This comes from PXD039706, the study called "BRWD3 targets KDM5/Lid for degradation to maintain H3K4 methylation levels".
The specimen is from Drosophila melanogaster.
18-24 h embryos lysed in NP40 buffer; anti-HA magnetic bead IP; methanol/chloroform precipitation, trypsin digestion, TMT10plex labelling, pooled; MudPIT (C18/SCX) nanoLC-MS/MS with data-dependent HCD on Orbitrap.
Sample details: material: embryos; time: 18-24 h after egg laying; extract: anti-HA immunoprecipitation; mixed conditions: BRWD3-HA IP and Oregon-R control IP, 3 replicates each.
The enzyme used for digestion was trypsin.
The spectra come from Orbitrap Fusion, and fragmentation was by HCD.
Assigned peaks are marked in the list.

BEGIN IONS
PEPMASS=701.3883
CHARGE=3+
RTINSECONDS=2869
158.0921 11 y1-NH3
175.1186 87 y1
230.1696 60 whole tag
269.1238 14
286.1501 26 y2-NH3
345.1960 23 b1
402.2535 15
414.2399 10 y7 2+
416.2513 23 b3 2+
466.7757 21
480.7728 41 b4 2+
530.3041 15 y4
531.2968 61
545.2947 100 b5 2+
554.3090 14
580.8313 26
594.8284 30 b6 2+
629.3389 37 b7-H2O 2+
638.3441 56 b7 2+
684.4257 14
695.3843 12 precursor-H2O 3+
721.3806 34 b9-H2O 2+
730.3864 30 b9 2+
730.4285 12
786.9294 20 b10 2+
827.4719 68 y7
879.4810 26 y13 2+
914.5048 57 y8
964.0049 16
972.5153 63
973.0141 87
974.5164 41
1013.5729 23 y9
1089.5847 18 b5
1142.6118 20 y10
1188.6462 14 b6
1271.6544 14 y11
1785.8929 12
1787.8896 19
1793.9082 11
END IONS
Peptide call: [TMT6plex]-DK[TMT6plex]EEEVSPSLQVQR [99%]
PTMs: a TMT 6/10/11-plex tag on the N-terminus and a TMT 6/10/11-plex tag on K2 | Calculated mass: 2101.1421 Da | Precursor mass error: +0.5 ppm | Explained intensity: 67% | Cleavages seen: 9 of 13 | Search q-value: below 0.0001 | From protein: Dynein heavy chain, cytoplasmic (Dhc64C, P37276) | Residues: 2389-2402 | Order taken from the database: K2-E3, P8-S9, Q11-Q13